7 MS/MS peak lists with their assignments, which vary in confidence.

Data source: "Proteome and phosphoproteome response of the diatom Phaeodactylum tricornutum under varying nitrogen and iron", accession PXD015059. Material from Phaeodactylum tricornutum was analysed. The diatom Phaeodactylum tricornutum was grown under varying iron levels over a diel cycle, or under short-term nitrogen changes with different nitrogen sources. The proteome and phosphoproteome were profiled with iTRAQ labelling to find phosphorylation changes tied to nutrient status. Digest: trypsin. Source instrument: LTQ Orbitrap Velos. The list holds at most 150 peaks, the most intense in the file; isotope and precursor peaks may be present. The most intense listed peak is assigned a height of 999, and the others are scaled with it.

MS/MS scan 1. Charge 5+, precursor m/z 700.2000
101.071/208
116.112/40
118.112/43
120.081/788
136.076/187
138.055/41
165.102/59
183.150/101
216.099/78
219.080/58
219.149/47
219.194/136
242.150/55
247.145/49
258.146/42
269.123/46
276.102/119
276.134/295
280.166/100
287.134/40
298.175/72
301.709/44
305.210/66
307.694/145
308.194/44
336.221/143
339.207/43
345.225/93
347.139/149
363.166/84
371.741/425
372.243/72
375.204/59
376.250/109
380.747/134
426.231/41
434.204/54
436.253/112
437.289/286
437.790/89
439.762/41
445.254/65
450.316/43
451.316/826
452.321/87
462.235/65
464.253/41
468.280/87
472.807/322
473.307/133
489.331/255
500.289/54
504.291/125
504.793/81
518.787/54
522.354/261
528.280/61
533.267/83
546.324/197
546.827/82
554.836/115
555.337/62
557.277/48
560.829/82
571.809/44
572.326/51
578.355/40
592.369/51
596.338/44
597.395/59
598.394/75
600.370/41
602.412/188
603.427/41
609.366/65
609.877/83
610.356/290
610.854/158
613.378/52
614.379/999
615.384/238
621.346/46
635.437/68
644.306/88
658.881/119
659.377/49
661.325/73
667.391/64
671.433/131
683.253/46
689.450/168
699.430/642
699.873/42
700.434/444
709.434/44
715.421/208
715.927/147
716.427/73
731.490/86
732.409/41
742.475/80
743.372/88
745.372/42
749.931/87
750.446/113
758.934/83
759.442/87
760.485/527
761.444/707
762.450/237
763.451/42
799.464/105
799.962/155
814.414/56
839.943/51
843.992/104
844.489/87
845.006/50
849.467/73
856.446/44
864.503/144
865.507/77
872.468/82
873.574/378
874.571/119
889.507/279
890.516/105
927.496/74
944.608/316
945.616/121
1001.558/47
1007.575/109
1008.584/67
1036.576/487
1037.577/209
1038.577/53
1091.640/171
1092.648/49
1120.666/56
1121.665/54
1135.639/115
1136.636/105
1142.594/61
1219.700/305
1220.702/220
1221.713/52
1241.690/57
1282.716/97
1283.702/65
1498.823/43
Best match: (+304.21)-ALLSAIAM(+15.99)QPISVAIQASQFVFQFYK(+304.21) isolated at M+1 (highly likely, 95%)
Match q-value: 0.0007 | Species: Phaeodactylum tricornutum | Observed mass: 3495.964 Da (M+1 peak)
Peak assignments:
ion	m/z
y2	614.379
y1	451.316
y3	761.444
b5	760.485
y5	1036.576
b6	873.574
b7	944.608
b9	1219.700
internal-QF	276.134
y4	889.507
b2	489.331
y2 isotope	615.384
y3 isotope	762.450
b9 isotope	1220.702
y5 isotope	1037.577
immonium Q	101.071
b3	602.412
immonium Y	136.076
b8	1091.640
b4	689.450
internal-AM(+15.99)Q	347.139
y2^2+	307.694
b4-H2O	671.433
b7 isotope	945.616
b6 isotope	874.571
internal-M(+15.99)Q	276.102
y6	1135.639
b1	376.250
y6 isotope	1136.636
y4 isotope	890.516
internal-PIS-H2O	280.166
y7	1282.716
y1 isotope	452.321
internal-PISVA	468.280
internal-SQF	363.166
y4-NH3	872.468
b5-H2O	742.475
internal-SQ	216.099
internal-PIS	298.175
intact tag	305.210
internal-SQFV	462.235
y4^2+	445.254
internal-QFV	375.204
internal-AM(+15.99)	219.080
internal-IQ	242.150
y5^2+	518.787
internal-ASQF	434.204
y5 2nd isotope	1038.577
b9 2nd isotope	1221.713
y11-H2O^2+	839.943
b8 isotope	1092.648
internal-FV	247.145
internal-FV-CO	219.149
internal-QAS-H2O	269.123
y2^2+ isotope	308.194
tag reporter	118.112
internal-SVA	258.146
y3 2nd isotope	763.451
internal-QPIS	426.231
internal-QAS	287.134
tag reporter	116.112

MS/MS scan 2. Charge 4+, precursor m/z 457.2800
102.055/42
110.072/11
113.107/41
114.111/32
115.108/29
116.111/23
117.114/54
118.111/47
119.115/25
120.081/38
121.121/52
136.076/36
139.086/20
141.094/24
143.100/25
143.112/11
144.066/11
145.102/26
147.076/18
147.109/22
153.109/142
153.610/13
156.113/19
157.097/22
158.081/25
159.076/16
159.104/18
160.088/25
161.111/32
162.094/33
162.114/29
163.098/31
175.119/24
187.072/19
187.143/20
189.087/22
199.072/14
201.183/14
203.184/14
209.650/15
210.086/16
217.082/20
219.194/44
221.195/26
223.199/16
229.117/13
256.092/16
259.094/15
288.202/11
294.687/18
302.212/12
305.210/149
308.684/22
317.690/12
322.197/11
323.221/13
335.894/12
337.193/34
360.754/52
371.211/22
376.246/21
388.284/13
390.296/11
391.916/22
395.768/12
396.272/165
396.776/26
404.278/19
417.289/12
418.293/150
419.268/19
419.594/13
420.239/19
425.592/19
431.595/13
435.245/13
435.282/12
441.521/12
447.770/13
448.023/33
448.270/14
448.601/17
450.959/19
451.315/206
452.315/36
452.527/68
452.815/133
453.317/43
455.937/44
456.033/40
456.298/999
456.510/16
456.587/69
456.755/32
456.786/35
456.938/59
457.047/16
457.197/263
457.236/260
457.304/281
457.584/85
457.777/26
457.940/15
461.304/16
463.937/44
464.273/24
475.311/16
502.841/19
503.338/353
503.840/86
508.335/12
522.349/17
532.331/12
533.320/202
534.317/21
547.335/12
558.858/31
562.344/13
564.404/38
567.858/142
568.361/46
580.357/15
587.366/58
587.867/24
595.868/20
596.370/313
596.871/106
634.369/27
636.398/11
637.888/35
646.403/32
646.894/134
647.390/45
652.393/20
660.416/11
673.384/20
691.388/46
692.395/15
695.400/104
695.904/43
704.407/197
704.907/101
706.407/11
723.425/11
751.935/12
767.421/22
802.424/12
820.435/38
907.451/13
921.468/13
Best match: (+304.21)-IDTGETIAIK(+304.21)R isolated at M+1 (almost certain, 99%)
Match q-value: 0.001 | Species: Phaeodactylum tricornutum | Observed mass: 1825.091 Da (M+1 peak)
Peak assignments:
ion	m/z
y6^2+	503.338
y8^2+	596.370
b2	533.320
y10^2+	704.407
y4^2+	396.272
b1	418.293
intact tag	305.210
y7^2+	567.858
y9^2+	646.894
y5^2+	452.815
y8^2+ isotope	596.871
y10-H2O^2+	695.400
y10^2+ isotope	704.907
y6^2+ isotope	503.840
precursor-H2O^4+	452.527
y8-H2O^2+	587.366
tag reporter	117.114
tag reporter	121.121
y3^2+	360.754
tag reporter	118.111
y7^2+ isotope	568.361
b4	691.388
y9^2+ isotope	647.390
y5^2+ isotope	453.317
y10-H2O^2+ isotope	695.904
immonium E	102.055
tag reporter	113.107
b5	820.435
y9-H2O^2+	637.888
tag reporter	114.111
y7-H2O^2+	558.858
tag reporter	115.108
b3	634.369
y4^2+ isotope	396.776
tag reporter	119.115
y1	175.119
y8-H2O^2+ isotope	587.867
tag reporter	116.111
internal-DT-CO	189.087
b4-H2O	673.384
internal-DT	217.082
internal-GE	187.072
internal-TG	159.076
b4 isotope	692.395
internal-DT-H2O	199.072
y9^3+	431.595
y6^3+	335.894
y5^3+	302.212
b5-H2O	802.424
a1	390.296

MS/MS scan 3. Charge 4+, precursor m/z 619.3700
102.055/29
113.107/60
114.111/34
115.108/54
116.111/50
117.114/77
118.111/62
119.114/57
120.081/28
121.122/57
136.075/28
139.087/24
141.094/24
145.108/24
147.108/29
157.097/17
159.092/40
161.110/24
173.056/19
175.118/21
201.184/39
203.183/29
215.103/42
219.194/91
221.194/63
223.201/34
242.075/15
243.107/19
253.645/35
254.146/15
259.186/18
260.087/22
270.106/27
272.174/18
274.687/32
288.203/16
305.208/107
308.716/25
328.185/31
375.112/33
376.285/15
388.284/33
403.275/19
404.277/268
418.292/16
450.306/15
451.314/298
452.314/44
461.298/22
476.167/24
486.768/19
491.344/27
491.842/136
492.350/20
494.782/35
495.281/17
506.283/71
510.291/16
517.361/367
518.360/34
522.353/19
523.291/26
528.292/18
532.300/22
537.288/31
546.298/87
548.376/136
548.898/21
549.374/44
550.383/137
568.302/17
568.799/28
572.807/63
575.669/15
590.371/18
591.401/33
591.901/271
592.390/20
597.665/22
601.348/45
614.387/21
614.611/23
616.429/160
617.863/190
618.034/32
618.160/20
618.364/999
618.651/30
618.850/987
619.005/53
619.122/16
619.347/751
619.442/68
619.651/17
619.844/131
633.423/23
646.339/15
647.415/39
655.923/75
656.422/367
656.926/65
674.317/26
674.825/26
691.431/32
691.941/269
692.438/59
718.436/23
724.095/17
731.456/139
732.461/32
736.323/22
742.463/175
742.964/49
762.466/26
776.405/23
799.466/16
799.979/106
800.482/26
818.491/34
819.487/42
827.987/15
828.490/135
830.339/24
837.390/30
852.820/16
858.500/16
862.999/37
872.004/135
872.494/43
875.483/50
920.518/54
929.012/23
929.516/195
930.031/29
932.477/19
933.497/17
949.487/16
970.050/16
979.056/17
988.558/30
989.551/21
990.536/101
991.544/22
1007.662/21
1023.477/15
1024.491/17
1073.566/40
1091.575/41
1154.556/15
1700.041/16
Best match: (+304.21)-VLVDSGDTAESLK(+304.21)VK(+304.21) isolated at M+1 (almost certain, 99%)
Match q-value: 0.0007 | Species: Phaeodactylum tricornutum | Observed mass: 2473.451 Da (M+1 peak)
Peak assignments:
ion	m/z
b2	517.361
y6^2+	656.422
y1	451.314
y5^2+	591.901
y7^2+	691.941
b1	404.277
y12^2+	929.516
y8^2+	742.463
b3	616.429
b4	731.456
y2	550.383
y3^2+	491.842
y10^2+	828.490
y11^2+	872.004
intact tag	305.208
y9^2+	799.979
b7	990.536
tag reporter	117.114
y6^2+ isotope	656.926
tag reporter	118.111
tag reporter	113.107
y7^2+ isotope	692.438
tag reporter	119.114
tag reporter	121.122
tag reporter	115.108
y12-H2O^2+	920.518
tag reporter	116.111
y8^2+ isotope	742.964
y1 isotope	452.314
internal-VD	215.103
y10-H2O^2+	819.487
b8	1091.575
b8-H2O	1073.566
y6-H2O^2+	647.415
y11-H2O^2+	862.999
b2 isotope	518.360
b5	818.491
tag reporter	114.111
internal-DSGD	375.112
b4 isotope	732.461
internal-LVD	328.185
immonium E	102.055
internal-ESLK(+304.21)	762.466
y9^2+ isotope	800.482
internal-SLK(+304.21)	633.423
precursor-H2O^4+	614.611
internal-DSG	260.087
b7 isotope	991.544
internal-GD	173.056
y13^2+	979.056
y13-H2O^2+	970.050
internal-DSG-H2O	242.075
a1	376.285

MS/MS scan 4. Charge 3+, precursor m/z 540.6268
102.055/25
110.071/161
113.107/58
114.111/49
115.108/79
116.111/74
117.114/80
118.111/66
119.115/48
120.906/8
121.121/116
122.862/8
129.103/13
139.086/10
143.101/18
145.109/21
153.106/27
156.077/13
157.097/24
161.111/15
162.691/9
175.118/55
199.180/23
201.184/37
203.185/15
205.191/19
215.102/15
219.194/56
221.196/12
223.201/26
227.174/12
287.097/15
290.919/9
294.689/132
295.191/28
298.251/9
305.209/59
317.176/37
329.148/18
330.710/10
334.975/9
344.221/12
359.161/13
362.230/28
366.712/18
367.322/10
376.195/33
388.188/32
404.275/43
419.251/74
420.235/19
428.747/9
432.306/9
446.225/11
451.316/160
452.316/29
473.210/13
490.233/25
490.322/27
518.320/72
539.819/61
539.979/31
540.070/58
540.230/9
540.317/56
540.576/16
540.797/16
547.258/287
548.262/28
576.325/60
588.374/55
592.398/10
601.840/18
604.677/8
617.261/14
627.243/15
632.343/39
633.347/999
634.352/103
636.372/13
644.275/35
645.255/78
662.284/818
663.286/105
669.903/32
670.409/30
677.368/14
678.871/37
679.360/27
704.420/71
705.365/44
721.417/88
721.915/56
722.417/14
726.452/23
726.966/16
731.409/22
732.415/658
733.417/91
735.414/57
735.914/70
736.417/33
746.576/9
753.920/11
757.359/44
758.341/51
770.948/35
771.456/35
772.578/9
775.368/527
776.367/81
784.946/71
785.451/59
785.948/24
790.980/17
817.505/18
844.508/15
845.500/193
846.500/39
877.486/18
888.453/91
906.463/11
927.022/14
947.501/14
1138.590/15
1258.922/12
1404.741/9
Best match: (+304.21)-GGVDVILN(+0.98)GNSNR (almost certain, 99%)
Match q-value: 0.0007 | Species: Phaeodactylum tricornutum | Observed mass: 1618.859 Da
Peak assignments:
ion	m/z
b4	633.347
y6	662.284
b5	732.415
y7	775.368
y5	547.258
b6	845.500
tag reporter	121.121
y6 isotope	663.286
b4 isotope	634.352
y8	888.453
b5 isotope	733.417
y7 isotope	776.367
tag reporter	117.114
tag reporter	115.108
y6-NH3	645.255
b2	419.251
tag reporter	116.111
b3	518.320
a5	704.420
tag reporter	118.111
intact tag	305.209
tag reporter	113.107
y1	175.118
y7-NH3	758.341
tag reporter	114.111
tag reporter	119.115
y7-H2O	757.359
b6 isotope	846.500
y6-H2O	644.275
y3	376.195
y7^2+	388.188
b1	362.230
y5 isotope	548.262
a3	490.322
y4	490.233
internal-GV	157.097
internal-IL-CO	199.180
a6	817.505
internal-N(+0.98)GN	287.097
internal-VD	215.102
y4-NH3	473.210
y3-NH3	359.161
internal-GV-CO	129.103
internal-IL	227.174

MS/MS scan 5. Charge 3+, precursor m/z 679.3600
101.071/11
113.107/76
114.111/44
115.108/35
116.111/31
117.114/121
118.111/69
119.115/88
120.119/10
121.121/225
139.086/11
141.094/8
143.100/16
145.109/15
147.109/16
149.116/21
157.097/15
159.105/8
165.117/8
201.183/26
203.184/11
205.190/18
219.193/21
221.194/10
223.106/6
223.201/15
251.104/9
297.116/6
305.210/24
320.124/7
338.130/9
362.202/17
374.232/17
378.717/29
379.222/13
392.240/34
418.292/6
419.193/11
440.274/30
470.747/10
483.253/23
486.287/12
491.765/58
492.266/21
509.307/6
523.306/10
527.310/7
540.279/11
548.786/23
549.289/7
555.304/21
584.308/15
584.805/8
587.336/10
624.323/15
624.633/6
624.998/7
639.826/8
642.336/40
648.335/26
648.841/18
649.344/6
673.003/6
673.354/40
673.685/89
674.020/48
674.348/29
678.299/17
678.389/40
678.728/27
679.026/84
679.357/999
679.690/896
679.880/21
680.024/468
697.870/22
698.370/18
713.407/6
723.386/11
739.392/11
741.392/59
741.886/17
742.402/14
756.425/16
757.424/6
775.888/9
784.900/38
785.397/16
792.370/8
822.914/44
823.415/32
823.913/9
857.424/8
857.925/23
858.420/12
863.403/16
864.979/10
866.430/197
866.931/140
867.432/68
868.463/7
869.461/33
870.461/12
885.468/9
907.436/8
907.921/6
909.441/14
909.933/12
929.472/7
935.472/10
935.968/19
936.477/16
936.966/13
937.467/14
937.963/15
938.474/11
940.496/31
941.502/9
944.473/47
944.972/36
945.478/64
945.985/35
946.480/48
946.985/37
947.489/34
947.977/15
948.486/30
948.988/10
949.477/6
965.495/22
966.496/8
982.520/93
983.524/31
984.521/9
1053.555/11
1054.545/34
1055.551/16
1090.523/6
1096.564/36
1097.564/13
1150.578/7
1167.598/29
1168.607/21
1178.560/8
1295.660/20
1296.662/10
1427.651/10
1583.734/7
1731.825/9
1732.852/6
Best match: none found
Observed mass: 2035.058 Da

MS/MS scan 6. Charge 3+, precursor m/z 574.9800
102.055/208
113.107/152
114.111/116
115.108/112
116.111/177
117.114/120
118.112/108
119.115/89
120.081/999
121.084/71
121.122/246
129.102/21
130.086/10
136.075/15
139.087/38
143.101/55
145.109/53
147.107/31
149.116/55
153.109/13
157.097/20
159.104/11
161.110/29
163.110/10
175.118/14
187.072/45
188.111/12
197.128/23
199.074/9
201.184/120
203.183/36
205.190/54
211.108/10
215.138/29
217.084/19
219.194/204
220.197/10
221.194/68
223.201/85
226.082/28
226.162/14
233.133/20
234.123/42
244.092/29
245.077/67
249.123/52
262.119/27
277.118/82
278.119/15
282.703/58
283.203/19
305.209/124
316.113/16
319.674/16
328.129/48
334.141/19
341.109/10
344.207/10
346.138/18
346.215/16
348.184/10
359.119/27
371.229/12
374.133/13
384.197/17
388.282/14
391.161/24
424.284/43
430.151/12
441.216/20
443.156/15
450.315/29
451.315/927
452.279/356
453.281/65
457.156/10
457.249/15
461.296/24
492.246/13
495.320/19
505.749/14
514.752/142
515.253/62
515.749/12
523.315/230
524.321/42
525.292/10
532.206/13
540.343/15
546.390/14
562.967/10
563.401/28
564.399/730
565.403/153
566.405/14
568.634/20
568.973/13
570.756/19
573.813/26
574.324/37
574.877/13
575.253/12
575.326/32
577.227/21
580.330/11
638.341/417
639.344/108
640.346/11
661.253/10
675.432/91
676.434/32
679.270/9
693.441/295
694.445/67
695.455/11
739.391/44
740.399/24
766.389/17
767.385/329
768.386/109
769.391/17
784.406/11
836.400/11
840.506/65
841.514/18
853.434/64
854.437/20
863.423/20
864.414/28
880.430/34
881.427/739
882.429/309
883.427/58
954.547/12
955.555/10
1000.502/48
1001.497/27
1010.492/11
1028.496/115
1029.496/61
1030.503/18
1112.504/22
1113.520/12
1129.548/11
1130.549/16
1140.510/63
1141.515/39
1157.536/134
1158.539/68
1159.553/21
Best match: (+304.21)-FADENFELK(+304.21) isolated at M+2 (almost certain, 99%)
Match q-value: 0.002 | Species: Phaeodactylum tricornutum | Observed mass: 1721.918 Da (M+2 peak)
Peak assignments:
ion	m/z
y1	451.315
b5	881.427
y2	564.399
b3	638.341
b1	452.279
b4	767.385
b5 isotope	882.429
y3	693.441
tag reporter	121.122
b2	523.315
immonium E	102.055
tag reporter	116.111
y2 isotope	565.403
tag reporter	113.107
b7	1157.536
intact tag	305.209
tag reporter	117.114
tag reporter	114.111
b6	1028.496
tag reporter	115.108
b4 isotope	768.386
b3 isotope	639.344
tag reporter	118.112
y3-H2O	675.432
tag reporter	119.115
internal-FE	277.118
b7 isotope	1158.539
internal-DE	245.077
y3 isotope	694.445
y4	840.506
b1 isotope	453.281
a5	853.434
b7-NH3	1140.510
b6 isotope	1029.496
y2^2+	282.703
b5 2nd isotope	883.427
internal-FE-CO	249.123
a6	1000.502
internal-AD	187.072
a4	739.391
a1	424.284
b2 isotope	524.321
internal-NF-CO	234.123
b7-NH3 isotope	1141.515
y3-H2O isotope	676.434
internal-EN	244.092
internal-EN-H2O	226.082
a6 isotope	1001.497
internal-DEN	359.119
internal-NF	262.119
a4 isotope	740.399
internal-ENF	391.161
precursor-NH3^3+	568.634
a5 isotope	854.437
b5-H2O	863.423
a2	495.320
y2^2+ isotope	283.203
b6 2nd isotope	1030.503
y4 isotope	841.514
b4 2nd isotope	769.391
a7 isotope	1130.549
internal-ADE	316.113
internal-FE isotope	278.119
y1^2+	226.162
y2 2nd isotope	566.405
y2-H2O	546.390
precursor-NH3^3+ isotope	568.973
internal-ADEN	430.151
y5	954.547
a7	1129.548
b3 2nd isotope	640.346
b6-H2O	1010.492
internal-DEN-H2O	341.109
y5 isotope	955.555

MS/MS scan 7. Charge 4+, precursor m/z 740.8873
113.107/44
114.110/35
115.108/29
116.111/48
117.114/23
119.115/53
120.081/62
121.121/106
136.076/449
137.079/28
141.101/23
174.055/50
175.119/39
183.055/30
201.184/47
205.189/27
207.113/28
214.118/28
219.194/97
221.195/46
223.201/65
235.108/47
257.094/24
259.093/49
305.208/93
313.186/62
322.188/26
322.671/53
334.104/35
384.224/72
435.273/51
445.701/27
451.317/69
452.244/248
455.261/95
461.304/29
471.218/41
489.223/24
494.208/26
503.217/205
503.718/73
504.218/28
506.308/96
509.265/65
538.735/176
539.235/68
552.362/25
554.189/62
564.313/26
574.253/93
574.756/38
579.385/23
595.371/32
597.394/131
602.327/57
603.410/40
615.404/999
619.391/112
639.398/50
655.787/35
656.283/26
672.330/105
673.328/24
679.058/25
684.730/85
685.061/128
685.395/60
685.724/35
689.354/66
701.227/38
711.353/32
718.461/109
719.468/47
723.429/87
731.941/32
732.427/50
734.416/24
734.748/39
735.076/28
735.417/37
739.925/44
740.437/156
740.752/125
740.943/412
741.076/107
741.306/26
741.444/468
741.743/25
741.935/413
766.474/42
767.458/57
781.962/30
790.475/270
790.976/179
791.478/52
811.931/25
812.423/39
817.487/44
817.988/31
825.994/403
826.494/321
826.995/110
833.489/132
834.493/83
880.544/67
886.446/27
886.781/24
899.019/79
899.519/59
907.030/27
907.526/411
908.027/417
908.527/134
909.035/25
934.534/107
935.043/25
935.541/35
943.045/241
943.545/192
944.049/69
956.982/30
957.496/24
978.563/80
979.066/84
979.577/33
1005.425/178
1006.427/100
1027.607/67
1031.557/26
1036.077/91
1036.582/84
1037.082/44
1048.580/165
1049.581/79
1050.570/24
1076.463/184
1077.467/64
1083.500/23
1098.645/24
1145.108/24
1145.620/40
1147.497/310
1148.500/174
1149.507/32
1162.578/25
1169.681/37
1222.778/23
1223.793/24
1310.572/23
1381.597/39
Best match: (+304.21)-M(+15.99)GYW(+31.99)DAAYAVK(+304.21)NTDVLALFR (highly likely, 90%)
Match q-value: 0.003 | Species: Phaeodactylum tricornutum | Observed mass: 2959.520 Da
Peak assignments:
ion	m/z
immonium Y	136.076
y13^2+ isotope	908.027
y13^2+	907.526
y12^2+	825.994
y12^2+ isotope	826.494
b7	1147.497
y11^2+	790.475
b1	452.244
y14^2+	943.045
y14^2+ isotope	943.545
b6	1076.463
y11^2+ isotope	790.976
b5	1005.425
b7 isotope	1148.500
y9	1048.580
y13^2+ 2nd isotope	908.527
y7	833.489
y5	619.391
y12^2+ 2nd isotope	826.995
y6	718.461
y8	934.534
tag reporter	121.121
b3	672.330
b5 isotope	1006.427
y4	506.308
y16^2+	1036.077
y15^2+ isotope	979.066
y16^2+ isotope	1036.582
y7 isotope	834.493
y15^2+	978.563
y9 isotope	1049.581
y13-NH3^2+	899.019
y14^2+ 2nd isotope	944.049
b2	509.265
b6 isotope	1077.467
internal-GYW(+31.99)D	554.189
y13-NH3^2+ isotope	899.519
tag reporter	119.115
y11^2+ 2nd isotope	791.478
y3	435.273
y10-NH3^2+	732.427
tag reporter	116.111
y6 isotope	719.468
internal-AY	235.108
y12-NH3^2+	817.487
y16^2+ 2nd isotope	1037.082
tag reporter	113.107
internal-YAVK(+304.21)	766.474
internal-AVK(+304.21)	603.410
b9	1381.597
y1	175.119
y8 isotope	935.541
internal-W(+31.99)D	334.104
tag reporter	114.110
b7 2nd isotope	1149.507
y10-H2O^2+	731.941
y12-NH3^2+ isotope	817.988
b11^2+	956.982
y11-NH3^2+	781.962
tag reporter	115.108
internal-AY-CO	207.113
immonium Y isotope	137.079
y2	322.188
y9-NH3	1031.557
y13^2+ 3rd isotope	909.035
b15-H2O^2+	1162.578
b3 isotope	673.328
y17^2+	1145.108
tag reporter	117.114
b7-CH4SO	1083.500
b8	1310.572